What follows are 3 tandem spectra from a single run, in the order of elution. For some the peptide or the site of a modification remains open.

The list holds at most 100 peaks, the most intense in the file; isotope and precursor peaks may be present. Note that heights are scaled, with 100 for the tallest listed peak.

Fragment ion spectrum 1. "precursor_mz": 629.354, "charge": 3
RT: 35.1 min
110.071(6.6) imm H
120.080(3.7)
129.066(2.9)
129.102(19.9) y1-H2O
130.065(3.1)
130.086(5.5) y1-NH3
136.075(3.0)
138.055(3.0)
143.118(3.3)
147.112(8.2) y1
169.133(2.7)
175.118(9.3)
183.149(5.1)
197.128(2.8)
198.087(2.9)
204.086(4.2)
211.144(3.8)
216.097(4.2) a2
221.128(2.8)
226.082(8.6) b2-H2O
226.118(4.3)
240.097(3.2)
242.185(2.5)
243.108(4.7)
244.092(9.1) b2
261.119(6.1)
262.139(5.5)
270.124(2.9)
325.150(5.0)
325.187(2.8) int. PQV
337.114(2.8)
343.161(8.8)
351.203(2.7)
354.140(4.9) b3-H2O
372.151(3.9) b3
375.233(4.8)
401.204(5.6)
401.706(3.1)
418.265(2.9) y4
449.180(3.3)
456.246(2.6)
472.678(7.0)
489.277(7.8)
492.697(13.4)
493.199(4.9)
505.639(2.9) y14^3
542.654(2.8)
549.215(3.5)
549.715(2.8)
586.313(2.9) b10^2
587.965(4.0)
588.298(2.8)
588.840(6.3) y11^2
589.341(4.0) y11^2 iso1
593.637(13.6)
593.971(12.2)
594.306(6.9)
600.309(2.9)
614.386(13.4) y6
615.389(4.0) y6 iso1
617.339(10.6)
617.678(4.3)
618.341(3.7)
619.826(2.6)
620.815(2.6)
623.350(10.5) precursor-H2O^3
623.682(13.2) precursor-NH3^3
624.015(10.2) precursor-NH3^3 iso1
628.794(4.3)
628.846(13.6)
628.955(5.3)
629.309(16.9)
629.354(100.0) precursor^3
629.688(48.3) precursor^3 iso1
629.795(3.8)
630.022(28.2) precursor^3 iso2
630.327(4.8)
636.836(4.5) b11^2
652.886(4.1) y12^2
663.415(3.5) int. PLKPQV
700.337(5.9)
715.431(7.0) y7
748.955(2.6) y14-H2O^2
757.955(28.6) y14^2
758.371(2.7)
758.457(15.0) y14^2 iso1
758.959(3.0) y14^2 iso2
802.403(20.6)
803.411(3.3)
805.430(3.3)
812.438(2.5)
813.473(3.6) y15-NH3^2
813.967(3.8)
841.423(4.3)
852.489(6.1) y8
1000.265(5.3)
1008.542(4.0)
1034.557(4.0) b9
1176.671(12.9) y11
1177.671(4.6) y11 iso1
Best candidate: (fo)-SQQPLKPQVHTPVATVK
Est. probability: 0.85
Chemical formula: C84H140N24O25
Monoisotopic mass: 1885.0421 Da
Protein: SCY1-like protein 2 (SCYL2, Q6P3W7)
Location: 698-714

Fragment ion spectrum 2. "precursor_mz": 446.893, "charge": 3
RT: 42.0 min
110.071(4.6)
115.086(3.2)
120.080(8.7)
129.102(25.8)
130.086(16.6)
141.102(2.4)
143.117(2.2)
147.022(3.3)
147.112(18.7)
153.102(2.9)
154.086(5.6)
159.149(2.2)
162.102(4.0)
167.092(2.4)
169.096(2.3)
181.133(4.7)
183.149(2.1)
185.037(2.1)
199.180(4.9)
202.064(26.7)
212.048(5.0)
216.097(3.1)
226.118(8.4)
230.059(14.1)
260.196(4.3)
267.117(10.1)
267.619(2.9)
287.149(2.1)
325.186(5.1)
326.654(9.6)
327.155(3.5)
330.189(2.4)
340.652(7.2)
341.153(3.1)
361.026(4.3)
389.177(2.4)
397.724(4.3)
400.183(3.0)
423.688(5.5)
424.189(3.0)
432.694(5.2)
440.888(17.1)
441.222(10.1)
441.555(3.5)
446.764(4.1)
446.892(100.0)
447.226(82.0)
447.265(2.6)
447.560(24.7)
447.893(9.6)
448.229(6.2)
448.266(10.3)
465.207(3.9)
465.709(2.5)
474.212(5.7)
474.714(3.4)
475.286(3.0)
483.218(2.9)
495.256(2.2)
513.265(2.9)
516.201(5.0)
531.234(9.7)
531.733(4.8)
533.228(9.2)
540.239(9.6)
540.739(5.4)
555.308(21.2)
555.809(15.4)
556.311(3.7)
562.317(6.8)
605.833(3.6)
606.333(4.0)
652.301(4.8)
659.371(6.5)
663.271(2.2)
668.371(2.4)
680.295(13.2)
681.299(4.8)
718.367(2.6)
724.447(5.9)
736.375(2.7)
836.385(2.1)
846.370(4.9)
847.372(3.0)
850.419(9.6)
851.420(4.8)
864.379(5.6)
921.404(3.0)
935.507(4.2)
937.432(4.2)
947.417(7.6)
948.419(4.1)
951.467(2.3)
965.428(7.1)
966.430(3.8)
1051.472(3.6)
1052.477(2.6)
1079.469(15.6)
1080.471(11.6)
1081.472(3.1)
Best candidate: no peptide assigned

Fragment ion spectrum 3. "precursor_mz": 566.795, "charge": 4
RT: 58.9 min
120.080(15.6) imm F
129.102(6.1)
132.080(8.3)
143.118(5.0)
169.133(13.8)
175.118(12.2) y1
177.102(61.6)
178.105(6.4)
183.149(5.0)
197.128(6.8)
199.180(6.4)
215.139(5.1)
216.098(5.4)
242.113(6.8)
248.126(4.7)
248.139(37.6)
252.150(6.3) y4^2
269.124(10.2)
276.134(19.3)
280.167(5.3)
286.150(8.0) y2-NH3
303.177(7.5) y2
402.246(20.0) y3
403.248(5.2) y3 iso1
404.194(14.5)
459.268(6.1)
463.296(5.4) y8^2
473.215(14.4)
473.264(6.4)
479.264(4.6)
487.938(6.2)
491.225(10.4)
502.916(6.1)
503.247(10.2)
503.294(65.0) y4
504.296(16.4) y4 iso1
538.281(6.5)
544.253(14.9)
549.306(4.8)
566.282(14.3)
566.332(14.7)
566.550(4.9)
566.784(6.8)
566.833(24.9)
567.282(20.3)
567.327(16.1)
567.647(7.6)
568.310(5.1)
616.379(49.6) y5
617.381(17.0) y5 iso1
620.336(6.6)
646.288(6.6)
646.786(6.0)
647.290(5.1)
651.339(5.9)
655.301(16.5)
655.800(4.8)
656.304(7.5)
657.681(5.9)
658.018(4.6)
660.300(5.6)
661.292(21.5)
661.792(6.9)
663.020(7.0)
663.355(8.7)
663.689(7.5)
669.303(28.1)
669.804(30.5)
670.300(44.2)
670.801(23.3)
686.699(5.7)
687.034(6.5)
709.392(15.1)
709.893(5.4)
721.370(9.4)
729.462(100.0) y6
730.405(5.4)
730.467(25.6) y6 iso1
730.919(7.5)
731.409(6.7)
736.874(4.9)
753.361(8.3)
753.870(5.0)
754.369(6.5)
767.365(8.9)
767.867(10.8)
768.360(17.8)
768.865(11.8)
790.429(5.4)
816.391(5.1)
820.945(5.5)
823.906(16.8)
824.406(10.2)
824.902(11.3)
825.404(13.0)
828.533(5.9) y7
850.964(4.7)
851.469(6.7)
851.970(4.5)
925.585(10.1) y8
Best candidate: FAQSAPGS(ph)PLSSQPVLITVQR with an M+1 precursor
Est. probability: 0.50
Close rivals: FAQS(ph)APGSPLSSQPVLITVQR with an M+1 precursor (prob. 0.25); FAQSAPGSPLS(ph)SQPVLITVQR with an M+1 precursor (prob. 0.10); FAQSAPGSPLSS(ph)QPVLITVQR with an M+1 precursor (prob. 0.05)
Protein: Forkhead box protein K2 (FOXK2, Q01167)
Location: 421-441

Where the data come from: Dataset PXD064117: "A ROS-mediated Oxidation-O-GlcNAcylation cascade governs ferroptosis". The sample originates from Homo sapiens. Enzyme: trypsin. Precursors were fragmented using HCD; instrument: Orbitrap Fusion Lumos.